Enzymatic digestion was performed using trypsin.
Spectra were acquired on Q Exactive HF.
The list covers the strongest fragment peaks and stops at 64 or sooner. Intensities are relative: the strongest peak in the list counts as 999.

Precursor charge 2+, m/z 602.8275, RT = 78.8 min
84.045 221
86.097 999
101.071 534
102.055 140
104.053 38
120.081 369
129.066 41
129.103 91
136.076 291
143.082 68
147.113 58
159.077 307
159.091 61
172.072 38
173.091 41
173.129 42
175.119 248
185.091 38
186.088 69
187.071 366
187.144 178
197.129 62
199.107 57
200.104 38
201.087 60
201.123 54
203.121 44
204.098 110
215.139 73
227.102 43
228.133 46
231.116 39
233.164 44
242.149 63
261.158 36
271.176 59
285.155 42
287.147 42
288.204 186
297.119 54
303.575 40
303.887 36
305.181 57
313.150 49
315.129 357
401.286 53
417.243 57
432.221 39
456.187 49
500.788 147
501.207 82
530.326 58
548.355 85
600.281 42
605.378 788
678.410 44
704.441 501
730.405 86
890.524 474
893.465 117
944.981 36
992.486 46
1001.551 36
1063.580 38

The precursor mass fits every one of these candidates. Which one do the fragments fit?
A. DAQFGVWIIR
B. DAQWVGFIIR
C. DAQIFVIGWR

B fits best.

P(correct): 0.99
Assigned peaks: y1 (175.119), y2 (288.204), y3 (401.286), y4 (548.355), y5 (605.378), y6 (704.441), y7 (890.524), b2 (187.071), b3 (315.129), b4 (501.207), b5 (600.281), y2-NH3 (271.176), y8-NH3 (1001.551), b3-H2O (297.119), a2 (159.077), AQ internal (200.104), FI-CO internal (233.164), FI internal (261.158), Imm-Q-NH3 (84.045), Imm-L/I (86.097), Imm-Q (101.071), Imm-F (120.081), Imm-W (159.091)
Probable second peptide in the scan: AAVPSGASTGIYEALELR (3+, m/z 602.32): b2 (143.082), b3 (242.149), y3 (417.243), y4 (530.326), y6 (730.405), y9 (1063.580)